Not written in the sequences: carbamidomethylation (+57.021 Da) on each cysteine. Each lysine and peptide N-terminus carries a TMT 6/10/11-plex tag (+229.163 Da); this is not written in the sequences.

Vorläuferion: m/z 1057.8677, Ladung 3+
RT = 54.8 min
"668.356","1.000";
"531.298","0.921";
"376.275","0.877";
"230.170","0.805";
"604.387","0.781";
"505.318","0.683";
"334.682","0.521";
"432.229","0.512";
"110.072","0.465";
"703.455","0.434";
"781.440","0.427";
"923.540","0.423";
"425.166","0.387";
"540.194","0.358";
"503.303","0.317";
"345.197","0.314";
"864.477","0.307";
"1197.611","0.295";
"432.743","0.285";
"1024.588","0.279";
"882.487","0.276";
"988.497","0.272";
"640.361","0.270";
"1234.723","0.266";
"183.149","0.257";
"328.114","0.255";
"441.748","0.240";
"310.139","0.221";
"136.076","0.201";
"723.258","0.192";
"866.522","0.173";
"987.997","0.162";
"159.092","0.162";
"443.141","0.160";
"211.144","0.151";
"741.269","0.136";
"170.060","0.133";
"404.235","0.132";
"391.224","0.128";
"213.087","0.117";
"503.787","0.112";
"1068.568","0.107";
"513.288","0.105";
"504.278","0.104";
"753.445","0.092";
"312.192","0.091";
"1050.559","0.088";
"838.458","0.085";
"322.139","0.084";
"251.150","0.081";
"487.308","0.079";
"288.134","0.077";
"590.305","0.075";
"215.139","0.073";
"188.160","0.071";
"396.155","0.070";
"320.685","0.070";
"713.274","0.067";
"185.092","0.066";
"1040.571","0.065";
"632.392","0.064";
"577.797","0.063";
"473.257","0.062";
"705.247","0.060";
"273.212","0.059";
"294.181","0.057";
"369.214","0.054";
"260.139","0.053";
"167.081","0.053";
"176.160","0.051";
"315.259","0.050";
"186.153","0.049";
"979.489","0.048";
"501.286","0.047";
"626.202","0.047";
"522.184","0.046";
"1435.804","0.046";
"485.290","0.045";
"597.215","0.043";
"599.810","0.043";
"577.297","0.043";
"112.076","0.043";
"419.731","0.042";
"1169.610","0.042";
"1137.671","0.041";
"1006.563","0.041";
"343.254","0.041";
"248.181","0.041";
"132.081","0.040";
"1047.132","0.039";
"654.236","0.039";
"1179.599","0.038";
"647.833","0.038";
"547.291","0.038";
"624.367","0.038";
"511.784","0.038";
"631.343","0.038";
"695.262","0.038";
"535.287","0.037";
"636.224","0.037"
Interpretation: DSVHLTWEPPDDDGGSPLTGYVVEK
Match confidence: 0.99
Molecular formula: C136[13C]8H217N31[15N]2O47
Theoretical neutral mass: 3170.5814 Da
Precursor mass error: -0.0 ppm
Explained intensity: 88%
Bonds covered: 19 of 24
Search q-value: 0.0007
Taxon: Mus musculus
Stretches of unproven order: P10-D13, G14-S16
Fragment annotation:
b4: 668.356
b3: 531.298
y1: 376.275
tag ion: 230.170
y3: 604.387
y2: 505.318
b4^2: 334.682
b2: 432.229
immonium H: 110.072
y4: 703.455
b5: 781.440
y6: 923.540
int. PPDD: 425.166
int. PPDDD: 540.194
a3: 503.303
b1: 345.197
b6-18: 864.477
b8: 1197.611
b6-18^2: 432.743
y7: 1024.588
b6: 882.487
y17^2 isotope: 988.497
a4: 640.361
y9: 1234.723
int. PL-28: 183.149
int. PDD: 328.114
b6^2: 441.748
int. PPD: 310.139
immonium Y: 136.076
y5: 866.522
y17^2: 987.997
immonium W: 159.092
int. PDDD: 443.141
int. PL: 211.144
a2: 404.235
b5^2: 391.224
int. PD: 213.087
y7-18^2: 503.787
b7: 1068.568
b3-18: 513.288
a5: 753.445
int. PLT: 312.192
b7-18: 1050.559
int. TGY: 322.139
int. HL: 251.150
y2-18: 487.308
int. TW: 288.134
b8-18^2: 590.305
int. LT: 215.139
int. SP: 185.092
a7: 1040.571
y3-17^2: 294.181
int. PLTG: 369.214
int. TW-28: 260.139
int. SP-18: 167.081
y17-17^2: 979.489
y12: 1435.804
int. PPDDDG: 597.215
a8: 1169.610
y8: 1137.671
b8-18: 1179.599
b9^2: 647.833
int. PLTGYV: 631.343

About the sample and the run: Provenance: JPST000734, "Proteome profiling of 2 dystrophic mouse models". The specimen is from Mus musculus. Experimental condition: strain: C57BL/6 background; material: tibialis anterior muscle; health: mixed: healthy and Duchenne muscular dystrophy models; time: 16 weeks of age; multiplexed genotypes: wild type, mdx, mdx52 (3 mice each); fraction: IEF fraction 16. Enzyme: trypsin. Mass spectrometer Q Exactive, fragmentation HCD.